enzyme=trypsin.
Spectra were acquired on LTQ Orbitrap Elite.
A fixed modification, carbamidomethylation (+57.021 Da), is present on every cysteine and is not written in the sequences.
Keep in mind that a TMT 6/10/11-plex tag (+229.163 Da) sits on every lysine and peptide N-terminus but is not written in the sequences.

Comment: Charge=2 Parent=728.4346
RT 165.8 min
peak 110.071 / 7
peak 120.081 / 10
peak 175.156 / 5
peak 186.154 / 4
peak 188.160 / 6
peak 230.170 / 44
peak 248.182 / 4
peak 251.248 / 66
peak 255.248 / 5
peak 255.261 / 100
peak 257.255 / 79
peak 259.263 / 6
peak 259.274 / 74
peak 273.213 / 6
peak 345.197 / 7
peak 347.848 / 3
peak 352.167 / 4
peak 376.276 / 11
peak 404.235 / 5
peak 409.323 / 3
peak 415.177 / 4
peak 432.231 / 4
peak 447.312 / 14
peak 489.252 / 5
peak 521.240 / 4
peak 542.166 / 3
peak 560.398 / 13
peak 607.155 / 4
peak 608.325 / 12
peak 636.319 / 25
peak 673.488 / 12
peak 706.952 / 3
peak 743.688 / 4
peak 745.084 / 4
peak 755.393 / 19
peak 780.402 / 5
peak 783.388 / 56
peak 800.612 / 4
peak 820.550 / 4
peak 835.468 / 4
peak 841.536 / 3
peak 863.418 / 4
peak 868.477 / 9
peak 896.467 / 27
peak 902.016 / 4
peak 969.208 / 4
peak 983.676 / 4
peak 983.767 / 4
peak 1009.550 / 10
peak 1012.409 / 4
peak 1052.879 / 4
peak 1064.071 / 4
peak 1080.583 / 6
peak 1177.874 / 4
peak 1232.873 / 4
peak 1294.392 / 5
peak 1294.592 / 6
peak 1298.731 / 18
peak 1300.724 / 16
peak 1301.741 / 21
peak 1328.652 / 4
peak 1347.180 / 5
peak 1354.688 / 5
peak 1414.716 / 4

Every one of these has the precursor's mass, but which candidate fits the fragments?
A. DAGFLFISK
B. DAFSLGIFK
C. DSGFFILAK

DSGFFILAK, labeled C.

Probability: 99%
Fragment ions:
* 376.276 = y1
* 447.312 = y2
* 560.398 = y3
* 673.488 = y4
* 820.550 = y5
* 345.197 = b1
* 432.231 = b2
* 489.252 = b3
* 636.319 = b4
* 783.388 = b5
* 896.467 = b6
* 1009.550 = b7
* 1080.583 = b8
* 404.235 = a2
* 608.325 = a4
* 755.393 = a5
* 868.477 = a6
* 352.167 = internal GFF
* 120.081 = Imm-F
* 230.170 = tag ion